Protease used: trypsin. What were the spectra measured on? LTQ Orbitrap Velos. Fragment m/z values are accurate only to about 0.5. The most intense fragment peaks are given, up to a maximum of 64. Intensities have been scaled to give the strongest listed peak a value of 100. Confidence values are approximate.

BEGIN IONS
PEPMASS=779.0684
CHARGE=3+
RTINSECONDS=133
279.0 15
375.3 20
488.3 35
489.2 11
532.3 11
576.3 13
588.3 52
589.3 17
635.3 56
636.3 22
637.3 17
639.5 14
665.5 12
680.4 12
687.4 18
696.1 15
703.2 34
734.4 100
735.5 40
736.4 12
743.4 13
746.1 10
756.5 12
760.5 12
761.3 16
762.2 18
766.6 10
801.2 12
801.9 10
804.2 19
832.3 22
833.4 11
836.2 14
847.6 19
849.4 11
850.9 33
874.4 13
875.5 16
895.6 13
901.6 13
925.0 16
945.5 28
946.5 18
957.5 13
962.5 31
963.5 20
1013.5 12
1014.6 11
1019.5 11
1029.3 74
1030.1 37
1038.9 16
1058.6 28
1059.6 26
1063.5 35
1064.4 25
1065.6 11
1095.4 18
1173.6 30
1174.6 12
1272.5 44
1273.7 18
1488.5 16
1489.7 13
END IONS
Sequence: YDPVIDELLDVTDLVM[+15.9949]LDLK
How sure: 99%
Not ruled out: -
Modifications: oxidation on M16
Chemical formula: C105H171N21O36S
Calculated monoisotopic mass: 2334.1916 Da
Mass error: -3.5 ppm
Explained intensity: 67%
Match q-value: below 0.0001
Neutral mass: 2334.183 Da
Stretches of unproven order: Y1-D2, P3-I5, D18-K20
Fragment ions: 375.3 [y3 +DLK] | 488.3 [y4 +L] | 635.3 [y5 +M[+15.9949]] | 734.4 [y6 +V] | 847.6 [y7 +L] | 962.5 [y8 +D] | 1063.5 [y9 +T] | 532.3 [y9^2+] | 639.5 [y11^2+ +DV] | 696.1 [y12^2+ +L] | 874.4 [y15^2+ +DEL] | 1029.3 [y18^2+ +PVI] | 279.0 [b2 +YD] | 588.3 [b5 +PVI] | 703.2 [b6 +D] | 832.3 [b7 +E] | 945.5 [b8 +L] | 1058.6 [b9 +L] | 1173.6 [b10 +D] | 1272.5 [b11 +V] | 801.9 [b14^2+ +TDL] | 850.9 [b15^2+ +V] | 743.4 [y13-H2O^2+] | 489.2 [y4 iso1] | 589.3 [b5 iso1] | 636.3 [y5 iso1] | 735.5 [y6 iso1] | 833.4 [b7 iso1] | 946.5 [b8 iso1] | 963.5 [y8 iso1] | 1064.4 [y9 iso1] | 1174.6 [b10 iso1] | 1273.7 [b11 iso1]